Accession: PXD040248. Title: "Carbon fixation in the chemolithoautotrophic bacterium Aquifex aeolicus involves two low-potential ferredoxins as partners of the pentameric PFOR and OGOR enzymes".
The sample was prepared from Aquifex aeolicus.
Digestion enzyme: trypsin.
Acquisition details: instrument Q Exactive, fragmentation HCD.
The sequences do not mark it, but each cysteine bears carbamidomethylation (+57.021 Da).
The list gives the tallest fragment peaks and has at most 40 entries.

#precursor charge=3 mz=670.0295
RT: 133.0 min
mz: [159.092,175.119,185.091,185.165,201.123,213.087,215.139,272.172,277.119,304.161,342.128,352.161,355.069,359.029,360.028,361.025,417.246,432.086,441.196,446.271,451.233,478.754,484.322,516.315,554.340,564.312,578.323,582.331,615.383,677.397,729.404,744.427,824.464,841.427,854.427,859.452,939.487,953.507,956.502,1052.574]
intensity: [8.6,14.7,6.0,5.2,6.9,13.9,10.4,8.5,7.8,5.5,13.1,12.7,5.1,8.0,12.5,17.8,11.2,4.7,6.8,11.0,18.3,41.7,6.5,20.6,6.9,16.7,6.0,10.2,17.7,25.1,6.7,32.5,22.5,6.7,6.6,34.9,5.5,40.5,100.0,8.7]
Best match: VDHVLLFEVPDEVVIER [0.99]
Calculated mass: 2007.0677 Da; Share of listed intensity explained: 76%; Bonds covered: 14 of 16; From protein: Adenylate kinase (adk, O66490); Observed mass: 2007.067 Da; Order taken from the database: V1-H3
Peak assignments: 956.502 -> y8; 478.754 -> y8^2; 953.507 -> b8; 859.452 -> y7; 744.427 -> y6; 677.397 -> b6; 824.464 -> b7; 516.315 -> y4; 451.233 -> b4; 615.383 -> y5; 564.312 -> b5; 175.119 -> y1; 213.087 -> internal PD; 342.128 -> internal PDE; 352.161 -> b3; 417.246 -> y3; 1052.574 -> b9; 277.119 -> internal FE; 441.196 -> internal EVPD; 185.091 -> internal PD-CO; 939.487 -> y8-NH3; 304.161 -> y2